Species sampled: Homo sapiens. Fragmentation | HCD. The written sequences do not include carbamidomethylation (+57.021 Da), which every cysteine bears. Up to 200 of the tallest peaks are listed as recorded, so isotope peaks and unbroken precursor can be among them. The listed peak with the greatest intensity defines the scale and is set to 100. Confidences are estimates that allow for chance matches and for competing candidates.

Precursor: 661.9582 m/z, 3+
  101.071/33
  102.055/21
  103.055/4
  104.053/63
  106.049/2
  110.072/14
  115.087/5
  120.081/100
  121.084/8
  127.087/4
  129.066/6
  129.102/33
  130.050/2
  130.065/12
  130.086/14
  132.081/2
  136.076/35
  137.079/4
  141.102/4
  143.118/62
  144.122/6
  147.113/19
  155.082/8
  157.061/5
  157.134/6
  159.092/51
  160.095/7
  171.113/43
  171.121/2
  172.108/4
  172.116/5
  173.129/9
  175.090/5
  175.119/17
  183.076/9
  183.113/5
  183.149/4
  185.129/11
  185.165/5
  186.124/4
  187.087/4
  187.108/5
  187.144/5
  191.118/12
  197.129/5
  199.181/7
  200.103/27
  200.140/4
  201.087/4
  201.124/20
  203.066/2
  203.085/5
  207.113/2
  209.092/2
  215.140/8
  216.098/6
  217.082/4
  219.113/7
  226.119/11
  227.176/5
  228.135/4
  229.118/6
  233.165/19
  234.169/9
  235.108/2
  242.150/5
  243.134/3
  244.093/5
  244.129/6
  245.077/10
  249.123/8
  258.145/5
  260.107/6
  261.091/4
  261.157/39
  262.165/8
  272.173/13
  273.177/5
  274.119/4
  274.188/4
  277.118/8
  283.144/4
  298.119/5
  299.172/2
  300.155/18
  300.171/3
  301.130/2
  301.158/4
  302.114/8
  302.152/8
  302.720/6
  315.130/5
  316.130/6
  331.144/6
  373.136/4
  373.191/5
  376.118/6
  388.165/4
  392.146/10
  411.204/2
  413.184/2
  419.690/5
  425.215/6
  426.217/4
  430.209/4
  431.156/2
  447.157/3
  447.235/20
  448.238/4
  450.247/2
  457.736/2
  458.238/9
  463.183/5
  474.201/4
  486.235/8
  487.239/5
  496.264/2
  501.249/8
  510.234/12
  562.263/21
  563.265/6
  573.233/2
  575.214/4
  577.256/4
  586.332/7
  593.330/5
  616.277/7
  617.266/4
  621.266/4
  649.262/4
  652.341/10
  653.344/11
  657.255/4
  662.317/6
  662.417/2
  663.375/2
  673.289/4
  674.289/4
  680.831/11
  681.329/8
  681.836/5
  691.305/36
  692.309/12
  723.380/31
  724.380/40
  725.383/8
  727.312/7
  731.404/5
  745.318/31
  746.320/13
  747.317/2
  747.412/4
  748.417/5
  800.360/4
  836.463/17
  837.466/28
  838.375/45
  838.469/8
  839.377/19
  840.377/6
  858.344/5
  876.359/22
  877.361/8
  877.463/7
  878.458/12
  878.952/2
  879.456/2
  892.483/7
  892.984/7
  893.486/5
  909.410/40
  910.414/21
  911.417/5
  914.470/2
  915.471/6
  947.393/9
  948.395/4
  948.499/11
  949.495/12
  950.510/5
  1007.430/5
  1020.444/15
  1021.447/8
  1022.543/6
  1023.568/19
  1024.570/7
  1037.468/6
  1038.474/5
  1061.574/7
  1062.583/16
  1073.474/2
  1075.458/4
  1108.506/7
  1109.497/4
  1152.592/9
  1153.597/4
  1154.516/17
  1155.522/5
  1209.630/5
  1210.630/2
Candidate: LGMAQDEMAQAFEDWNK
Confidence: 99%
Lower-ranked matches: -
Chemical formula: C85H126N22O29S2; Precursor error: +1.3 ppm; Source protein: 6-phosphogluconate dehydrogenase, decarboxylating (PGD, P52209); Location: 209-225; Precursor neutral mass: 1982.853 Da; Residues the ladder does not order: L1-G2
Ions assigned: y1 147.11 | y2 261.16 | y3 447.24 | y4 562.26 | y5 691.31 | y6 838.38 | y6 2+ 419.69 | y7 909.41 | y8 1037.47 | y9 1108.51 | b2 171.11 | b3 302.15 | b4 373.19 | b5 501.25 | b6 616.28 | b7 745.32 | b8 876.36 | b9 947.39 | b10 1075.46 | y1-H2O 129.10 | y1-NH3 130.09 | y2-NH3 244.13 | y3-NH3 430.21 | y5-H2O 673.29 | y8-NH3 1020.44 | y8-H2O 2+ 510.23 | b7-H2O 727.31 | b8-H2O 858.34 | a2 143.12 | internal AQ-CO 172.11 | internal MA-CO 175.09 | internal AF-CO 191.12 | internal AQ 200.10 | internal MA 203.09 | internal QD-CO 216.10 | internal DE-CO 217.08 | internal AF 219.11 | internal QD 244.09 | internal DE 245.08 | internal FE-CO 249.12 | internal GMA 260.11 | internal EM 261.09 | internal DW-CO 274.12 | internal FE 277.12 | internal WN 301.13 | internal DW 302.11 | internal AQD 315.13 | internal MAQ 331.14 | internal QDE 373.14 | internal DEM 376.12 | internal GMAQ 388.17 | internal FED 392.15 | internal EDW 431.16 | internal DEMA 447.16 | internal AFED 463.18 | Q immonium 101.07 | E immonium 102.06 | M immonium 104.05 | F immonium 120.08 | W immonium 159.09 | F immonium 13C 121.08 | a2 13C 144.12 | W immonium 13C 160.10 | b2 13C 172.12 | y3 13C 448.24 | y4 13C 563.27 | y5 13C 692.31 | b7 13C 746.32 | b7 13C2 747.32 | y6 13C 839.38 | y6 13C2 840.38 | b8 13C 877.36 | y7 13C 910.41 | y7 13C2 911.42 | b9 13C 948.40 | y8-NH3 13C 1021.45 | y8 13C 1038.47